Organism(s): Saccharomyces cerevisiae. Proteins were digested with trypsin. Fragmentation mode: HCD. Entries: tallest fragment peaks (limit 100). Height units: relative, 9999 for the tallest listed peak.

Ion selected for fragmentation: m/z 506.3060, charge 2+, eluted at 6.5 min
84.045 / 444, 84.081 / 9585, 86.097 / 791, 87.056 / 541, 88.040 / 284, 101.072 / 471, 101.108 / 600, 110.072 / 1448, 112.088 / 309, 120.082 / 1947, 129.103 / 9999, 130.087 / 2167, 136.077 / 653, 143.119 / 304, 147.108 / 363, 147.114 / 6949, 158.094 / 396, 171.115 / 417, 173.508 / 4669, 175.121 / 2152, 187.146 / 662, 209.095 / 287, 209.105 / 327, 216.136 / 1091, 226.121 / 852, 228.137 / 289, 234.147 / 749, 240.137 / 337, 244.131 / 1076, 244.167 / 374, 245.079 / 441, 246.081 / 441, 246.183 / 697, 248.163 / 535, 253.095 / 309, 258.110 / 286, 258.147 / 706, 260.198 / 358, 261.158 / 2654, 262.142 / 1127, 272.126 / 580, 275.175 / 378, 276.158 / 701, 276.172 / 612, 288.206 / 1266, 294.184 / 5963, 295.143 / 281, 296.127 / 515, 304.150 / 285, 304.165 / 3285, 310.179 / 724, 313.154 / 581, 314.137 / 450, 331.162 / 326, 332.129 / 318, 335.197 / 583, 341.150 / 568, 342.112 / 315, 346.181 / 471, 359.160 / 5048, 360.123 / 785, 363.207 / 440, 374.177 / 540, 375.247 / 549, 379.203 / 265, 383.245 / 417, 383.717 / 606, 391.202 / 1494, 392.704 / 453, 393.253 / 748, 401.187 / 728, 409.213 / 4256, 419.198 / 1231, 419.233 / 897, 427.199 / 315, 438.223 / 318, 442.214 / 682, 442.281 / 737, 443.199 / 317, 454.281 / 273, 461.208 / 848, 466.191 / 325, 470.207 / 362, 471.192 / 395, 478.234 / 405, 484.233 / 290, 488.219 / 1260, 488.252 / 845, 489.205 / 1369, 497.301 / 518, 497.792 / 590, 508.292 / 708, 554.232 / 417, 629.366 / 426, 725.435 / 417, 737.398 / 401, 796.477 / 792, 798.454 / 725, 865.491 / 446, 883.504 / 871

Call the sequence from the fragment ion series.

The neutral mass calculated from the precursor m/z 506.3060 and charge 2+ is 1010.597 Da.

Stepping through the y ions from the C-terminus, beginning from water plus a proton (19.018):
y1 147.114: +128.096 = K
y2 246.183: +99.069 = V
y3 383.245: +137.062 = H
y4 454.281: +71.036 = A
y ion 725.435: +271.154 = a gap, left open
y ion 796.477: +71.042 = A
y ion 883.504: +87.027 = S
Spacing between the final y ion and MH+: 128.10 = K

In the b series, reading runs from the N-terminus and begins at a proton (1.007):
b2 216.136: +215.129 = possibly K + S (order not shown)
b ion 629.366: +413.230 = a gap, left open
b ion 865.491: +236.125 = possibly H + V (order not shown)
Taking water and the last b ion from MH+ leaves 128.10 = K

Sequence with mass gaps: KSA{271.154}AHVK.

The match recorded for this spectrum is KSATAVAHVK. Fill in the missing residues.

TAV accounts for the 271.154 gap (calc. 271.153).
The whole peptide comes to 1010.587 Da, against 1010.597 measured.

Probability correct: 0.99
What each peak is: 84.08: imm K-NH3, 101.11: a1, 110.07: imm H, 129.10: y1-H2O, 130.09: y1-NH3, 147.11: y1, 216.14: b2, 246.18: y2, 383.25: y3, 383.72: b8++, 454.28: y4, 497.30: precursor-H2O++, 497.79: precursor-NH3++, 629.37: b7, 725.44: y7, 796.48: y8, 865.49: b9, 883.50: y9